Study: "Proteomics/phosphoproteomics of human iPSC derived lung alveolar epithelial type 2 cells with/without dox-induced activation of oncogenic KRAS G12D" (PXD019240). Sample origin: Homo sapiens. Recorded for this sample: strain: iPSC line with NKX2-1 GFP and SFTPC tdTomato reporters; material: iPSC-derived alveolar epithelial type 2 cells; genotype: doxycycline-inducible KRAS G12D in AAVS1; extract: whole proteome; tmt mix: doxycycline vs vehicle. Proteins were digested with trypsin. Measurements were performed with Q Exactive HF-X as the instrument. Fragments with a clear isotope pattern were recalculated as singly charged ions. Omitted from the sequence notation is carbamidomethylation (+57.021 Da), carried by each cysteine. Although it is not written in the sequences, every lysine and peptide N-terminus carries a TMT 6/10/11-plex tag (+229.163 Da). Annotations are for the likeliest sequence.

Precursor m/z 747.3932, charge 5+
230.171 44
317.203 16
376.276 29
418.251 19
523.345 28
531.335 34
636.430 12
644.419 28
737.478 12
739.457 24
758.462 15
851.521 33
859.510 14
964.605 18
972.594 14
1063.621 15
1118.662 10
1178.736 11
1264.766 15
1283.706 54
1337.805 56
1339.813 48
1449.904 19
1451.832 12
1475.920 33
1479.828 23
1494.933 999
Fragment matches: 1063.621 = b_5, 1283.706 = b_7 +YG, 1479.828 = b_9 +PV, 1451.832 = a_9, 230.171 = whole tag
Matches:
* AKFEEYGPVIECDIVKDYAFVHMER (prob. 60%)
Observed mass: 3731.930 Da